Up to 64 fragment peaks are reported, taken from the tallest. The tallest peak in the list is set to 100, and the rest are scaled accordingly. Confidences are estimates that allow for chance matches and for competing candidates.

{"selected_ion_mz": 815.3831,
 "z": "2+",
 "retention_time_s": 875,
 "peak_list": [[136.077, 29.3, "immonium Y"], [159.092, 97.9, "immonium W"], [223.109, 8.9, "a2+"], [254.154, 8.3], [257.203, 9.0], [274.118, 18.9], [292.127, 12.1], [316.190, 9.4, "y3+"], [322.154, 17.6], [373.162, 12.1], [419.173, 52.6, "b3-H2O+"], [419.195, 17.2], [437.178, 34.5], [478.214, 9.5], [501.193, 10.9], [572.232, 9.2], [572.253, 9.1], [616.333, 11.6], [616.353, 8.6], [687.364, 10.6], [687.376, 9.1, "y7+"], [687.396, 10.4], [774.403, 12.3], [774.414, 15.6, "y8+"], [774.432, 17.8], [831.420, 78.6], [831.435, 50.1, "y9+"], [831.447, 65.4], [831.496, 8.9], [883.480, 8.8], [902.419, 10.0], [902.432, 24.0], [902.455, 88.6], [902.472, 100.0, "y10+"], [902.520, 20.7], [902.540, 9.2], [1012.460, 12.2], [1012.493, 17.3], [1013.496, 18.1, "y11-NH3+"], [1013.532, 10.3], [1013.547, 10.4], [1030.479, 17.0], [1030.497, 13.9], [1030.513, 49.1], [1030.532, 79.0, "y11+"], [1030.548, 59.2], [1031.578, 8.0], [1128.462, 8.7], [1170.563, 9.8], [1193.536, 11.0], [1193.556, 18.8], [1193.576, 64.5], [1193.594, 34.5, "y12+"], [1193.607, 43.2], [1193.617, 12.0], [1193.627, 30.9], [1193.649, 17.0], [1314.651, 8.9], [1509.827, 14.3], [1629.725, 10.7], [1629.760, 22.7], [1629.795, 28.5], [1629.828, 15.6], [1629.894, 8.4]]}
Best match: YSWYQAGSARSGPVT
How sure: 0.99
Modified residues: none | Molecular formula: C73H104N20O23 | Monoisotopic mass: 1628.7583 Da | Backbone bonds with an ion: 7 of 14 | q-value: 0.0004 | Protein: Immunoglobulin superfamily member 8 (IGSF8, Q969P0) | Species: Homo sapiens | Order not shown by the fragments: Y1-W3, A9-G12, P13-T15

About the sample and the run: Sample source (organism): Homo sapiens. Sample conditions: run type: fraction series; strain: IHW09090; material: HLA-homozygous B lymphoblastoid cells; medium: RPMI with 15% fetal bovine serum and sodium pyruvate; extract: HLA-DQ-bound peptides (SPVL3 antibody affinity eluate); fraction: RP-HPLC fraction 20. Protease digestion: not performed. Source instrument: TripleTOF 5600.